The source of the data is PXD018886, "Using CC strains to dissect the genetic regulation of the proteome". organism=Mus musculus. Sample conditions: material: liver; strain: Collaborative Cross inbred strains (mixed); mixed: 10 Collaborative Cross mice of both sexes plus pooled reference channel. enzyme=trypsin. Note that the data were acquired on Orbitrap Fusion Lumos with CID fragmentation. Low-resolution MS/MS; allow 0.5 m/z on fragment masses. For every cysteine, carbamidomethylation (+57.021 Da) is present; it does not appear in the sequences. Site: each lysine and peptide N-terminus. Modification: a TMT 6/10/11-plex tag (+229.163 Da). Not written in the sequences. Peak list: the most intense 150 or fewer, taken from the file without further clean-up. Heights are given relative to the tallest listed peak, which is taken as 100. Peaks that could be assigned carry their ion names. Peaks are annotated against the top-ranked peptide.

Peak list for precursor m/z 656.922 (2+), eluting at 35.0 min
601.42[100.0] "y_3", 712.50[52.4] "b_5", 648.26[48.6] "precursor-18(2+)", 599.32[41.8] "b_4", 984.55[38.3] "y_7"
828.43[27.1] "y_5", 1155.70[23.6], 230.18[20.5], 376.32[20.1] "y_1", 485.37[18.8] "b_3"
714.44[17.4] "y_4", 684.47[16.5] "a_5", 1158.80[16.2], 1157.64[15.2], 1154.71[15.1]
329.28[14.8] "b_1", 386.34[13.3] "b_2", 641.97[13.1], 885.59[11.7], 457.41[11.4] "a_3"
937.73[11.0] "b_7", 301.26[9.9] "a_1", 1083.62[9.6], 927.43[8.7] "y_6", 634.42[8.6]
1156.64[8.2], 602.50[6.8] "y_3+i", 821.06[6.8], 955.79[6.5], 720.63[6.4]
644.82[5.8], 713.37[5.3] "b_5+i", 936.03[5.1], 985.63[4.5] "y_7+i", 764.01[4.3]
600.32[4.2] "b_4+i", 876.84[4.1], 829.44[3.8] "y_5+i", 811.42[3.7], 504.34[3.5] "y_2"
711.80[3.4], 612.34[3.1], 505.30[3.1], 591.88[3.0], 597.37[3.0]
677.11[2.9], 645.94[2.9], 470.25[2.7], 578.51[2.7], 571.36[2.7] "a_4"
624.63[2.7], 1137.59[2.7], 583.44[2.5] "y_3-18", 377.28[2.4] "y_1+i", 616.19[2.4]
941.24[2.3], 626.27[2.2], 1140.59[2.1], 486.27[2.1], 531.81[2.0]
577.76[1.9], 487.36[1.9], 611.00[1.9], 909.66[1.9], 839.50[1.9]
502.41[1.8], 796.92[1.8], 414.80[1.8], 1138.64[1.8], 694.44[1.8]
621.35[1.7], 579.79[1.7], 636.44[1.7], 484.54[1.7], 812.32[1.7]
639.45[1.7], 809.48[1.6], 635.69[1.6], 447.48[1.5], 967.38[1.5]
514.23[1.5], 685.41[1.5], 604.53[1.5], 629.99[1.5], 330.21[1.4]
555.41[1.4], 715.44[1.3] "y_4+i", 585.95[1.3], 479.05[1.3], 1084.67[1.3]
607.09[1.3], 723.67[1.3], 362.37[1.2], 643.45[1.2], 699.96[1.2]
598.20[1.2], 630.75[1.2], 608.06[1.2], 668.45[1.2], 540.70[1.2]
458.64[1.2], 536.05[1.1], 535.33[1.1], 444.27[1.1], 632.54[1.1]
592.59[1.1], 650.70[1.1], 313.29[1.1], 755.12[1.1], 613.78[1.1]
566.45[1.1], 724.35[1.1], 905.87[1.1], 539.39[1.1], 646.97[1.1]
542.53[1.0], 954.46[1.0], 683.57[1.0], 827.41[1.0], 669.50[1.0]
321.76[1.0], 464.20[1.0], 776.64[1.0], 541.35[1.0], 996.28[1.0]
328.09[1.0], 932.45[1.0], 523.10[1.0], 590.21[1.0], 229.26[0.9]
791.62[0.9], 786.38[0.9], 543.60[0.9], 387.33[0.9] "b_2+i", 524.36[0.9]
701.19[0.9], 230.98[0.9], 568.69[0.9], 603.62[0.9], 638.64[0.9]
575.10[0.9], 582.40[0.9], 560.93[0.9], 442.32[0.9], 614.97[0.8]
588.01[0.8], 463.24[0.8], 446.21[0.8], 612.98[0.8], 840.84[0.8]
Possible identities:
  VGVNLPQK | 99%
PTMs: only the fixed ones
Formula: C54[13C]8H107N13[15N]2O15
Monoisotopic mass: 1311.8280 Da
Matched intensity: 59%
Cleavages seen: 7 of 7
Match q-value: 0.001
Residues whose order the peaks leave open: none